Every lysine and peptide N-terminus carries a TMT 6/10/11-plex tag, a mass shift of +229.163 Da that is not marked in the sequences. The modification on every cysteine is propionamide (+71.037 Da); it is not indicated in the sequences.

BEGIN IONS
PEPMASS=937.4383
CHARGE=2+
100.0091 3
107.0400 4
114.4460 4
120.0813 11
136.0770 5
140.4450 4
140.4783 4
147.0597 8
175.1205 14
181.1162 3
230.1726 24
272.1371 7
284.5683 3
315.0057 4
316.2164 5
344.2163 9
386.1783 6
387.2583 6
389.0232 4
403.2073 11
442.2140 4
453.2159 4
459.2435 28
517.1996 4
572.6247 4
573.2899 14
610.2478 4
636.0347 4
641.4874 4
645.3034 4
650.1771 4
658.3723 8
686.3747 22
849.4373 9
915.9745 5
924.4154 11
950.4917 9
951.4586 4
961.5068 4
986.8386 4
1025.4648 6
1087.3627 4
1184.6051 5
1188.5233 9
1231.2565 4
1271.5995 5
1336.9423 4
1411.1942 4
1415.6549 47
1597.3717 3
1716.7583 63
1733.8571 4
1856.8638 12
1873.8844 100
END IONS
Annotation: 120.0813 is immonium F | 136.0770 is immonium Y | 175.1205 is y1 | 230.1726 is tag ion | 272.1371 is y2-NH3 | 316.2164 is a1 | 344.2163 is b1 | 386.1783 is y3-NH3 | 403.2073 is y3 | 442.2140 is b2-NH3 | 459.2435 is b2 | 573.2899 is b4 | 686.3747 is b5 | 849.4373 is b6 | 924.4154 is y7 | 950.4917 is b7 | 1025.4648 is y8 | 1188.5233 is y9 | 1271.5995 is b9 | 1415.6549 is y12 | 1873.8844 is p
Best hit: NDGGIYTCFAENNR
Probability correct: 99%
Modified residues: only the fixed ones
Molecular formula: C76[13C]4H121N22[15N]O27S
Calculated monoisotopic mass: 1872.8628 Da
Explained intensity: 63%
Cleavages seen: 9 of 13
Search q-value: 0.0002
Species: Mus musculus
Precursor neutral mass: 1872.862 Da
Residues whose order the peaks leave open: C8-F9, A10-E11

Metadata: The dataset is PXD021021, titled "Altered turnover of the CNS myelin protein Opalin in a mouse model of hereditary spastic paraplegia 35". The sample originates from Mus musculus. Sample details: material: brain myelin; mixed conditions: wild type and FA2H knockout at 6, 13 and 17 months. Proteins were subjected to digestion with trypsin. Instrument of acquisition: LTQ Orbitrap Velos. Fragments with a clear isotope pattern were recalculated as singly charged ions.